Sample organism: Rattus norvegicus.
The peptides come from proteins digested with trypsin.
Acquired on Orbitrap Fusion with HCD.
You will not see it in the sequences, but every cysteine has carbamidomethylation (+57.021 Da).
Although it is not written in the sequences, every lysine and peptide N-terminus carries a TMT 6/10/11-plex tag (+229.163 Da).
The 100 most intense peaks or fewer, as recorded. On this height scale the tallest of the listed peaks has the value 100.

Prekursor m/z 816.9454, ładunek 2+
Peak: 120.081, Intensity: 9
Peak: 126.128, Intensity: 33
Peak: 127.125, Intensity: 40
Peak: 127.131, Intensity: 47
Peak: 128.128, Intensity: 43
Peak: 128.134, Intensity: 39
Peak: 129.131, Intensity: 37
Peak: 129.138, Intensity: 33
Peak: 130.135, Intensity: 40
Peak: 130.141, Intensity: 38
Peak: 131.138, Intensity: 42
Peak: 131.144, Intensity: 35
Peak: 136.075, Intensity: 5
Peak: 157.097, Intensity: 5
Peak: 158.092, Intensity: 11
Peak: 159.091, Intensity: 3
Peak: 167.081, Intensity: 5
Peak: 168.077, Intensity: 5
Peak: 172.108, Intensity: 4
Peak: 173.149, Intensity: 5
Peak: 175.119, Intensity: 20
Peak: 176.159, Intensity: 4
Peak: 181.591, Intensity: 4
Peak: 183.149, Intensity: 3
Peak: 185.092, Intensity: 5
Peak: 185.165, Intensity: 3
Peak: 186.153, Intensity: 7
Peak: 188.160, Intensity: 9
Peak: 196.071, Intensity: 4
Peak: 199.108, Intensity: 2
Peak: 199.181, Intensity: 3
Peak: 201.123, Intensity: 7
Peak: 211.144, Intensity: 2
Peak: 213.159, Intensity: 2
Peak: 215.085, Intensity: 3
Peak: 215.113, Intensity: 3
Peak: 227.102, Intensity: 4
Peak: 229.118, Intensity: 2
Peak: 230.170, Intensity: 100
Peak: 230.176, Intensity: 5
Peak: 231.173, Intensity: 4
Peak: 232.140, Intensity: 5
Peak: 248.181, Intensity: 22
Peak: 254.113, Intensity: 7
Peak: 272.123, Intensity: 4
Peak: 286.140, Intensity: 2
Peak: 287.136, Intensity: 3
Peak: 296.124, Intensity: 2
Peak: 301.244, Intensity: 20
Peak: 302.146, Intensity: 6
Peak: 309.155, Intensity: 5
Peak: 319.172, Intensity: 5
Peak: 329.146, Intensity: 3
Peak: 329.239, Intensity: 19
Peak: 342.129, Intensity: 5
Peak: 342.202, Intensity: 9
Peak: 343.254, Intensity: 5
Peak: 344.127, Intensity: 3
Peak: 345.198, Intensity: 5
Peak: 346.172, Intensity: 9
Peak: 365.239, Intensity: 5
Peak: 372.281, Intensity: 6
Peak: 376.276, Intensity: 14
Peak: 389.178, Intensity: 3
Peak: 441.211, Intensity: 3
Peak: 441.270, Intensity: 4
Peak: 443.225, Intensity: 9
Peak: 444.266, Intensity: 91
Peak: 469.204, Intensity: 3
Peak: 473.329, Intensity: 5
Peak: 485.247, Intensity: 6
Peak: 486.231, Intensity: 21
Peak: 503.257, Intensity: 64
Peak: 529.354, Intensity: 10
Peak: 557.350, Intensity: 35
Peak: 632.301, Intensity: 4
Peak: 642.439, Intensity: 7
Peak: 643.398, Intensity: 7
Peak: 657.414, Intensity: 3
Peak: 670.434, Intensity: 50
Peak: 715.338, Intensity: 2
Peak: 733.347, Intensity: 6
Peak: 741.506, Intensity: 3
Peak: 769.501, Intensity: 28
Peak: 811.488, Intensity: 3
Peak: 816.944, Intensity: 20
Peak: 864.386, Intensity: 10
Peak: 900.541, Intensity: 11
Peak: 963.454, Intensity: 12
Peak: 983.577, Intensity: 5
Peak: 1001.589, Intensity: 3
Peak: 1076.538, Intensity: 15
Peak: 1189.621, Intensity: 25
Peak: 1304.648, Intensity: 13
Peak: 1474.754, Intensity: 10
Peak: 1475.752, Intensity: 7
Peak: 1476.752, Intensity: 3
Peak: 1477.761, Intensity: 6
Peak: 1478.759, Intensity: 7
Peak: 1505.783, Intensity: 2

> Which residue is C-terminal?
R = arginine.

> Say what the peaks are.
{"175.119": "y1 +R", "232.140": "y2 +G", "319.172": "y3 +S", "503.257": "y5 +PS", "632.301": "y6 +E", "733.347": "y7 +T", "864.386": "y8 +M", "963.454": "y9 +V", "1076.538": "y10 +L", "1189.621": "y11 +I", "1304.648": "y12 +D", "329.239": "b1 +V", "444.266": "b2 +D", "557.350": "b3 +I", "670.434": "b4 +L", "769.501": "b5 +V", "900.541": "b6 +M", "1001.589": "b7 +T", "158.092": "y1-NH3", "215.113": "y2-NH3", "302.146": "y3-NH3", "389.178": "y4-NH3", "485.247": "y5-H2O", "486.231": "y5-NH3", "715.338": "y7-H2O", "983.577": "b7-H2O", "301.244": "a1", "529.354": "a3", "642.439": "a4", "741.506": "a5", "816.944": "precursor^2", "157.097": "internal PS-CO", "167.081": "internal PS-H2O", "185.092": "internal PS", "185.165": "internal LV-CO", "199.108": "internal EP-CO", "201.123": "internal DI-CO", "213.159": "internal LV", "227.102": "internal EP", "229.118": "internal DI", "254.113": "internal PSS-H2O", "272.123": "internal PSS", "329.146": "internal PSSG", "342.202": "internal DIL", "441.270": "internal DILV", "230.170": "tag ion", "126.128": "reporter ion", "127.125": "reporter ion", "127.131": "reporter ion", "128.128": "reporter ion", "128.134": "reporter ion", "129.131": "reporter ion", "129.138": "reporter ion", "130.135": "reporter ion", "130.141": "reporter ion", "131.138": "reporter ion", "131.144": "reporter ion", "231.173": "tag ion isotope"}

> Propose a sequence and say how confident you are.
VDILVMTEPSSGR, probability 99%